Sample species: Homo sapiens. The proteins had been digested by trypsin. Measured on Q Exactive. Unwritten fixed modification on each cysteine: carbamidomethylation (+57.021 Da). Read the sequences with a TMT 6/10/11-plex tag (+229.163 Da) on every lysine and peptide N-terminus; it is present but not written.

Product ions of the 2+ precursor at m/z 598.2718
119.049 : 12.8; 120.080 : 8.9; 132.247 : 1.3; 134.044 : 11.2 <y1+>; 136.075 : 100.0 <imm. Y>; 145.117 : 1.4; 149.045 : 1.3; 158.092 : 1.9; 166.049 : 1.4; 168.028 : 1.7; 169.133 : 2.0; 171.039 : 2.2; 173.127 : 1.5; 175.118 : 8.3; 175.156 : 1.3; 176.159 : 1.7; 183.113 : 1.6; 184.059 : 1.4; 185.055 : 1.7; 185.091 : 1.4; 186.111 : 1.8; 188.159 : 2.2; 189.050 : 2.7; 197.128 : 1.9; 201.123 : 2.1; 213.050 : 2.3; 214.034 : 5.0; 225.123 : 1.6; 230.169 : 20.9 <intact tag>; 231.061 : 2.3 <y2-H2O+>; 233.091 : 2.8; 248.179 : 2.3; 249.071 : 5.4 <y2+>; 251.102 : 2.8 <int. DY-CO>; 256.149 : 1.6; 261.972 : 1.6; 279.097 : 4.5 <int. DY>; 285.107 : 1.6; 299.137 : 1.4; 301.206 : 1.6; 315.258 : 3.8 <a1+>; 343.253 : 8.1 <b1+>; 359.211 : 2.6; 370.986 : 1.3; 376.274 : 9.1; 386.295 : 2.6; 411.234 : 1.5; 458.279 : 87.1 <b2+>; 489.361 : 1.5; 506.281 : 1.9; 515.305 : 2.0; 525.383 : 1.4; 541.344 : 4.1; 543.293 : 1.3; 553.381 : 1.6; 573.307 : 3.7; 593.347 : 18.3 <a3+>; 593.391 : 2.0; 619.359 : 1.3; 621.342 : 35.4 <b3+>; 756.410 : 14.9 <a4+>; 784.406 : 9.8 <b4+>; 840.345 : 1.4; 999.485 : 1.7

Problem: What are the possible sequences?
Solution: LDYYYDD
Assignment confidence: 0.98

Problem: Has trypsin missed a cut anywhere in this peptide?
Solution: Zero missed sites.